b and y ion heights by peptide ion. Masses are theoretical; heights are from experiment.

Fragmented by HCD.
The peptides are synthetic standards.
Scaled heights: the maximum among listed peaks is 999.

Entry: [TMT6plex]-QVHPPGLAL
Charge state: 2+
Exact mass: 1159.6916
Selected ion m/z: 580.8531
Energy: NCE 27
m/e RA annotation
203.139 10 y2
346.208 40 b4²⁺
358.229 30 b1
423.245 80 b6²⁺
457.297 80 b2
470.297 70 y5
479.787 410 b7²⁺
515.306 619 b8²⁺
567.350 959 y6
594.356 999 b3
691.409 30 b4
704.409 10 y7
803.477 10 y8

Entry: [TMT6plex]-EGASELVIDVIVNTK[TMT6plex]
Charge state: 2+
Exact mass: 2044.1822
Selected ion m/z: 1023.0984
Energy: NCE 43
m/e RA annotation
359.213 410 b1
376.276 460 y1
416.234 320 b2
477.323 380 y2
487.271 370 b3
574.303 310 b4
591.366 430 y3
690.435 260 y4
703.346 999 b5
803.519 110 y5
816.430 769 b6
902.587 100 y6
915.498 430 b7
1017.614 50 y7
1028.583 110 b8
1130.698 50 y8
1143.609 450 b9
1229.767 20 y9
1242.678 100 b10
1355.762 30 b11
1454.830 10 b12

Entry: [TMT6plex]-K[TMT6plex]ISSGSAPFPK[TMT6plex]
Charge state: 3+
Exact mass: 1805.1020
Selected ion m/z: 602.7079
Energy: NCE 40
m/e RA annotation
237.168 70 y2²⁺
294.218 60 b1²⁺
310.702 10 y3²⁺
350.760 30 b2²⁺
376.276 180 y1
394.276 60 b3²⁺
437.792 50 b4²⁺
466.302 180 b5²⁺
473.328 999 y2
509.818 460 b6²⁺
545.337 270 b7²⁺
587.428 100 b1
593.863 40 b8²⁺
620.397 100 y3
667.398 30 b9²⁺
700.512 40 b2
717.450 220 y4
787.544 20 b3
788.487 30 y5
874.576 20 b4
931.598 50 b5
932.540 50 y7
1018.630 130 b6
1089.667 110 b7
1106.604 20 y9
1219.688 10 y10
1333.788 20 b9